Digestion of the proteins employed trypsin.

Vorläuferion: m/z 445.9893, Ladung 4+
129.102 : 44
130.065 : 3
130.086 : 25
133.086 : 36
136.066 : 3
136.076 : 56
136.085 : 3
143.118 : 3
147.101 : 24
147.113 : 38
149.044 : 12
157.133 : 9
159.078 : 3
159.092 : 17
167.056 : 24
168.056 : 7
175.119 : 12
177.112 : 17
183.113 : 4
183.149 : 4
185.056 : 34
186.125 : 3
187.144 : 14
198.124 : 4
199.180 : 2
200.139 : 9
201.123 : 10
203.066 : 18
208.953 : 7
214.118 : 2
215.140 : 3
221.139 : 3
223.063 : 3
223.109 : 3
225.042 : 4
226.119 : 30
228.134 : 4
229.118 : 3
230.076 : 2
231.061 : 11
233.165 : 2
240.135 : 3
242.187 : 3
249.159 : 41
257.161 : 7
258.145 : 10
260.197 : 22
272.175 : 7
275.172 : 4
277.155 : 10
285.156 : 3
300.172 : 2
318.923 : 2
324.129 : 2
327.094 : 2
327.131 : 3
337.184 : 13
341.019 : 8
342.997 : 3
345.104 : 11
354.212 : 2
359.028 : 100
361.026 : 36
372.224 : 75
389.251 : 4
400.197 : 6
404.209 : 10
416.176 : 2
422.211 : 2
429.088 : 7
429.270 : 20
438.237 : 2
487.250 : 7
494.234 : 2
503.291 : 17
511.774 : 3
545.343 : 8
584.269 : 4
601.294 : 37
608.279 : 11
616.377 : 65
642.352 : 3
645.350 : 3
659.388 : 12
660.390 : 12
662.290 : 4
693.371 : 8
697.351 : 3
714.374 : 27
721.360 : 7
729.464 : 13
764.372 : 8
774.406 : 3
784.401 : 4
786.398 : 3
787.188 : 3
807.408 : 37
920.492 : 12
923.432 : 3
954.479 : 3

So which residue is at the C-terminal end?
Lysine (K).

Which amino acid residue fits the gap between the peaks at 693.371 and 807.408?
It works out to 114.037, which fits asparagine (N) (residue mass 114.043).

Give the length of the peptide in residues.
A total of 16 residues.

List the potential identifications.
- AKGEHGLNIFINDPQK	99%

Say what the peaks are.
ion	m/z
y1-H2O	129.102
y1-NH3	130.086
y1	147.113
b2-NH3	183.113
b2	200.139
b3-NH3	240.135
b3	257.161
y2-NH3	258.145
y2	275.172
int. GLN	285.156
int. GEH	324.129
int. NDP	327.131
y3-H2O	354.212
y3	372.224
b8 2+	404.209
int. HGLN	422.211
y4	487.250
y5-NH3	584.269
y5	601.294
b7	693.371
y6-NH3	697.351
y6	714.374
b8	807.408
b9	920.492